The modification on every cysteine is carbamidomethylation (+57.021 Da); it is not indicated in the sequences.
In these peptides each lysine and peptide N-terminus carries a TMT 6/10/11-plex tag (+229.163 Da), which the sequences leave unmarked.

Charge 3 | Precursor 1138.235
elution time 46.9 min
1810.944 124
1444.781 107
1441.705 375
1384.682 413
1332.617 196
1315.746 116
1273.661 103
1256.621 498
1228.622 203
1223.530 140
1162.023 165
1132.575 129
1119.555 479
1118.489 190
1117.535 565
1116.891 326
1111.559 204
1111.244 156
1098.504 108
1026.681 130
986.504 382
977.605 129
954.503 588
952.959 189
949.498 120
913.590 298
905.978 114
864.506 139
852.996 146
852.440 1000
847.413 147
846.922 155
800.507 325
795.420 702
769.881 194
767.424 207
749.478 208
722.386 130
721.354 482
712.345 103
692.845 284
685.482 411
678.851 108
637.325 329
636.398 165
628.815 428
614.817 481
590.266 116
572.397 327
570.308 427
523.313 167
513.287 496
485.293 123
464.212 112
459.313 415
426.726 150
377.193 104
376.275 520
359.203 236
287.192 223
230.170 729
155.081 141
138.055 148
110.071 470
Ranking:
1) GPEGPQGPP(ox)GHQGPPGPDECEILDIIM(ox)K (70%)
2) something else (30%)
Measured neutral mass: 3411.683 Da
Annotated peaks:
- y1+ +K, 376.28
- y2+ +M(ox), 523.31
- y3+ +I, 636.40
- y4+ +I, 749.48
- y5+ +D, 864.51
- y15++, 986.50
- b1+ +G, 287.19
- b3+ +PE, 513.29
- b4+ +G, 570.31
- b6+ +PQ, 795.42
- b7+ +G, 852.44
- b8+ +P, 949.50
- b10+ +P(ox)G, 1119.56
- b11+ +H, 1256.62
- b11++, 628.82
- b12+ +Q, 1384.68
- b12++, 692.85
- b13+ +G, 1441.71
- b13++, 721.35
- b14++ +P, 769.88
- b16++ +PG, 846.92
- b18++ +PD, 952.96
- b21++ +ECE, 1162.02
- b24++ +ILD, 1332.62
- y2-CH4SO+, 459.31
- y3-CH4SO+, 572.40
- y4-CH4SO+, 685.48
- y5-CH4SO+, 800.51
- y6-CH4SO+, 913.59
- y7-CH4SO+, 1026.68
- y9-CH4SO+, 1315.75
- y14-CH4SO+, 1810.94
- y15-CH4SO++, 954.50
- b13-H2O++, 712.35
- a3+, 485.29
- a6+, 767.42
- a11+, 1228.62
- internal-GP, 155.08
- internal-PPGPD, 464.21
- internal-PP(ox)GHQG, 590.27
- immonium H, 110.07
- intact tag, 230.17

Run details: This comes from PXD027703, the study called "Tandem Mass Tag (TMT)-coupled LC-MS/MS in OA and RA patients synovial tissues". The analysed material came from Homo sapiens. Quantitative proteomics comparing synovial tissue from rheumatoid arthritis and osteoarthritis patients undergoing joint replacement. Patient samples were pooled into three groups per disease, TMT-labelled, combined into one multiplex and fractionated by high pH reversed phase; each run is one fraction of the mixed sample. Experimental condition: run type: fraction series; material: synovial tissue; mixed groups: rheumatoid arthritis pools and osteoarthritis pools; extract: high pH reversed-phase peptide fraction. enzyme=trypsin. Spectra from Q Exactive, fragmentation method HCD.